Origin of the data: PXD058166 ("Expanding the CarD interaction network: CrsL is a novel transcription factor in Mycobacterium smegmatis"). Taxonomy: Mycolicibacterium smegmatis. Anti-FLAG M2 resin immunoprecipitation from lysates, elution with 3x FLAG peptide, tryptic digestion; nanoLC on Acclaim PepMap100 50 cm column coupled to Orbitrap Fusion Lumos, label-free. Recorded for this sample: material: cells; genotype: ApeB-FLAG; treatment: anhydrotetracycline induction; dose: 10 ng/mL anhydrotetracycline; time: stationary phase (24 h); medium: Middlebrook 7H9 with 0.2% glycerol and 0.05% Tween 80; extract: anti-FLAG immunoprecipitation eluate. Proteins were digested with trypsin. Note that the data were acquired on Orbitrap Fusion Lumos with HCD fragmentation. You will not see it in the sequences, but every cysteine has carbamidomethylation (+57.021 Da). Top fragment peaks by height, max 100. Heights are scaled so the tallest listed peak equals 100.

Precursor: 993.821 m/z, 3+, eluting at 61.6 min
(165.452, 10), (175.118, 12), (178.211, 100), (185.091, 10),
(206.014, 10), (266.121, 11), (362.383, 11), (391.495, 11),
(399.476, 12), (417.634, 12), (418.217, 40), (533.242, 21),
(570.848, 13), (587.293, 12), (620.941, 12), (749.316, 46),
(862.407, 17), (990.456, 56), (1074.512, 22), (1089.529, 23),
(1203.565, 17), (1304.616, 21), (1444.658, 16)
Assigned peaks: 175.118 y1, 418.217 y3, 533.242 y4, 749.316 y6, 862.407 y7, 990.456 y8, 1074.512 b11, 1089.529 y9, 1203.565 y10, 1304.616 y11, 1444.658 y13-H2O
Top hit: ATGDVFNQAGLVATTASATNVQLSEN(+0.98)GWR [0.90]
Explained intensity: 57%; Bond coverage: 10 of 28; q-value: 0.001; Residues whose order the peaks leave open: A1-L11, V12-A18, S24-E25, G27-W28